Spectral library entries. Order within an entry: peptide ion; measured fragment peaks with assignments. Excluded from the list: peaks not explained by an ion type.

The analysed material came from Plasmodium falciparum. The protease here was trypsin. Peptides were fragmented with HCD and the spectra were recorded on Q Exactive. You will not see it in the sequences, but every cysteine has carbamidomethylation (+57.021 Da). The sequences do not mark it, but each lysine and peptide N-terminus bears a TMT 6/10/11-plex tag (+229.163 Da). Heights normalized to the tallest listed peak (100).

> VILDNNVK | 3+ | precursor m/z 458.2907
201.123 5 LD-CO internal
229.118 7 LD internal
230.077 3 DN internal
230.170 56 whole tag
301.244 17 a1+
329.239 59 b1+
359.250 2 y1-NH3+
376.276 100 y1+
414.328 7 a2+
442.323 65 b2+
475.344 14 y2+
527.412 2 a3+
555.407 15 b3+
572.361 4 y3-NH3+
589.387 2 y3+
670.434 27 b4+
686.404 2 y4-NH3+
756.480 2 a5+
784.476 10 b5+
881.492 2 b6-NH3+
898.520 3 b6+
Estimated confidence: very strong

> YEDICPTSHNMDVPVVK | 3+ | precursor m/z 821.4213
110.072 100 imm. H
133.043 20 imm. C(cam)
136.076 4 imm. Y
169.134 11 VP-CO internal
171.113 4 PT-CO internal
181.097 7 PT-H2O internal
197.104 9 SH-CO internal
197.129 12 VP internal
199.108 4 PT internal
207.088 6 SH-H2O internal
225.098 12 SH internal
230.170 67 whole tag
246.091 7 NM internal
252.109 12 HN internal
296.197 4 VPV internal
339.141 5 SHN internal
361.118 4 NMD internal
365.239 6 a1+
376.276 55 y1+
393.234 9 b1+
475.345 41 y2+
498.177 9 HNMD internal
522.277 10 b2+
574.413 10 y3+
637.304 71 b3+
671.466 77 y4+
723.831 5 b10++
724.332 8 b10++ isotope
750.388 33 b4+
770.534 10 y5+
846.867 3 b12++
882.424 11 a5+
885.561 4 y6+
910.418 35 b5+
1108.520 6 b7+
1109.522 7 b7+ isotope
1177.540 5 b8-H2O+
1195.552 5 b8+
Estimated confidence: very strong

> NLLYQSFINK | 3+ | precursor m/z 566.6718
120.081 89 imm. F
136.076 85 imm. Y
198.087 11 QS-H2O internal
207.113 11 SF-CO internal
216.098 2 QS internal
230.170 65 whole tag
235.108 4 SF internal
292.129 7 YQ internal
316.218 4 a1+
344.213 41 b1+
376.276 39 y1+
429.302 24 a2+
457.297 92 b2+
473.292 12 y2-NH3+
490.319 76 y2+
542.387 10 a3+
570.381 100 b3+
586.376 2 y3-NH3+
603.403 33 y3+
705.450 6 a4+
733.445 31 b4+
750.472 9 y4+
833.508 3 a5+
837.504 6 y5+
861.504 10 b5+
930.525 12 b6-H2O+
948.536 6 b6+
Estimated confidence: very strong